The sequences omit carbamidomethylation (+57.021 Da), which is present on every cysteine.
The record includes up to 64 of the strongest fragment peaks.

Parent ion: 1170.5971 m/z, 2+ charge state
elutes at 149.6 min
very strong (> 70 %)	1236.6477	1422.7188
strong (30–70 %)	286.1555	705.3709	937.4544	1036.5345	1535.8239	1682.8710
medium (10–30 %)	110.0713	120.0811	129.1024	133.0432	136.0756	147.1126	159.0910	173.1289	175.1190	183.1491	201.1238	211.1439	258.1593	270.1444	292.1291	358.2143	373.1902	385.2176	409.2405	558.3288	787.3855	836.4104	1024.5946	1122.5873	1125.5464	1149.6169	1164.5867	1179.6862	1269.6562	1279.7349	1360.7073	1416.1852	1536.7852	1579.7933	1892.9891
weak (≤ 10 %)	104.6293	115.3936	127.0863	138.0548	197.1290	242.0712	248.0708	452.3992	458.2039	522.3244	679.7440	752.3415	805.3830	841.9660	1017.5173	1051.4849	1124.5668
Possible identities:
* SLCSPIFLWSLVTMGMTQLR (0.99)
Formula: C105H170N26O28S3
Theoretical neutral mass: 2339.1840 Da
Explained intensity: 59%
Backbone bonds with an ion: 12 of 19
Protein match: Large neutral amino acids transporter small subunit 3 (Slc43a1, Q8BSM7)
Position in protein: 298-317
Taxon: Mus musculus
Observed mass: 2339.180 Da
Order not shown by the fragments: S1-L2, C3-S4, P5-I6, G15-L19
Peak labels: 120.0811 -> Imm-F, 133.0432 -> Imm-C(cam), 159.0910 -> Imm-W, 173.1289 -> a2+, 175.1190 -> y1+, 183.1491 -> internal PI-CO, 201.1238 -> b2+, 211.1439 -> internal PI, 248.0708 -> internal CS, 358.2143 -> internal PIF, 458.2039 -> internal LCSP, 705.3709 -> y6+, 787.3855 -> b7-H2O+, 805.3830 -> b7+, 836.4104 -> y7+, 937.4544 -> y8+, 1036.5345 -> y9+, 1149.6169 -> y10+, 1236.6477 -> y11+, 1422.7188 -> y12+, 1535.8239 -> y13+, 1682.8710 -> y14+, 1892.9891 -> y16+

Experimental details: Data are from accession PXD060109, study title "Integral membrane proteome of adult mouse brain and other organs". Derived from Mus musculus. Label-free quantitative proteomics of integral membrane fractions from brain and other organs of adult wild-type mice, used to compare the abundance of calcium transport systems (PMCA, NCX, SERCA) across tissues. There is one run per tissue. The digesting enzyme was trypsin.